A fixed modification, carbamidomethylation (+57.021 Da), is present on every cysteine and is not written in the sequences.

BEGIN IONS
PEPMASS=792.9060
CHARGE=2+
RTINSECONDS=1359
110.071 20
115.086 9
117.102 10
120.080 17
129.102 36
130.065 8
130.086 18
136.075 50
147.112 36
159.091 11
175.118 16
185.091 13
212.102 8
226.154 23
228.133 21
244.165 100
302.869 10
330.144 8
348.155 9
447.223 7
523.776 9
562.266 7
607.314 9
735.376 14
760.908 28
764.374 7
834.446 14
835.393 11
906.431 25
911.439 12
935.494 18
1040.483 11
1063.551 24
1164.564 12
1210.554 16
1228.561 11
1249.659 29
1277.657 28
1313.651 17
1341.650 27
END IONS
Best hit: RPM(ox)LYSFQ(deam)TSLPK
How sure: good, 95%
Monoisotopic mass: 1583.8018 Da
Precursor mass error: -2.7 ppm
Cleavages seen: 6 of 12
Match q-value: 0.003
From protein: Carnitine O-palmitoyltransferase 1, muscle isoform (Cpt1b, Q924X2)
Species: Mus musculus
Neutral mass: 1583.797 Da
Fragment matches: 120.080 = immonium F, 129.102 = y1-H2O, 130.086 = y1-NH3, 136.075 = immonium Y, 147.112 = y1, 226.154 = y2-H2O, 244.165 = y2, 447.223 = b7-H2O²⁺, 562.266 = b9-H2O²⁺, 760.908 = p-CH4SO²⁺, 764.374 = b6, 911.439 = b7, 1040.483 = b8, 1164.564 = b10-CH4SO, 1210.554 = b10-H2O, 1228.561 = b10, 1313.651 = y11-H2O, 1341.650 = b11

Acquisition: Biological source: Mus musculus. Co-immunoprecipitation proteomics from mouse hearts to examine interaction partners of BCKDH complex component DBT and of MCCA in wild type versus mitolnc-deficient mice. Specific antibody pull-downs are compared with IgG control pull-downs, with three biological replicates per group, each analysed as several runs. Sample details: genotype: wild type; treatment: anti-MCCA antibody pull-down. Cleaved with trypsin. Tandem mass spectra were obtained on Q Exactive by means of HCD fragmentation.